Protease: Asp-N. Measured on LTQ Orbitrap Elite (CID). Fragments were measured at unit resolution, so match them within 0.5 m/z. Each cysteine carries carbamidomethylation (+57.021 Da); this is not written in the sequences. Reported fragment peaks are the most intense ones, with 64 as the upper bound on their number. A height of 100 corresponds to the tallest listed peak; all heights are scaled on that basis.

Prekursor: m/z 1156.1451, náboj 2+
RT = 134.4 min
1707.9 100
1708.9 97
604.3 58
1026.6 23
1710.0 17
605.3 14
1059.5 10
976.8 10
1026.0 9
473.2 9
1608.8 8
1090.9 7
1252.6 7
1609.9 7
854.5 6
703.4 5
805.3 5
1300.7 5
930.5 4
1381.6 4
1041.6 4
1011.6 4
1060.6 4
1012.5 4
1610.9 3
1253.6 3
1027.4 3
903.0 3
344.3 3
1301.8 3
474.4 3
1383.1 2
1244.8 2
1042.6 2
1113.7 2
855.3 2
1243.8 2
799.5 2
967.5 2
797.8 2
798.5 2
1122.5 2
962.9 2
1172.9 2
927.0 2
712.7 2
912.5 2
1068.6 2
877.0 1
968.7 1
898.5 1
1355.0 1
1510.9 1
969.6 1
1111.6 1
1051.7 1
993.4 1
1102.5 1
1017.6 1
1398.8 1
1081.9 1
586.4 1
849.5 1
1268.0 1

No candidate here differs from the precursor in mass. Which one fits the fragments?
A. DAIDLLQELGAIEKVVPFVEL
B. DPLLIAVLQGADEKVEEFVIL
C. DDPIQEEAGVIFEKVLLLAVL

Answer: A

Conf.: 99%
Peaks accounted for:
| m/z | ion |
|---|---|
| 604.3 | y5 |
| 703.4 | y6 |
| 930.5 | y8 |
| 1059.5 | y9 |
| 1300.7 | y12 |
| 1011.6 | b9 |
| 1252.6 | b12 |
| 1381.6 | b13 |
| 1608.8 | b15 |
| 1707.9 | b16 |
| 854.5 | b16^2 |
| 903.0 | b17^2 |
| 976.8 | b18^2 |
| 1026.0 | b19^2 |
| 1041.6 | y9-18 |
| 605.3 | y5 13C |
| 1060.6 | y9 13C |
| 1253.6 | b12 13C |
| 1301.8 | y12 13C |
| 1609.9 | b15 13C |
| 1708.9 | b16 13C |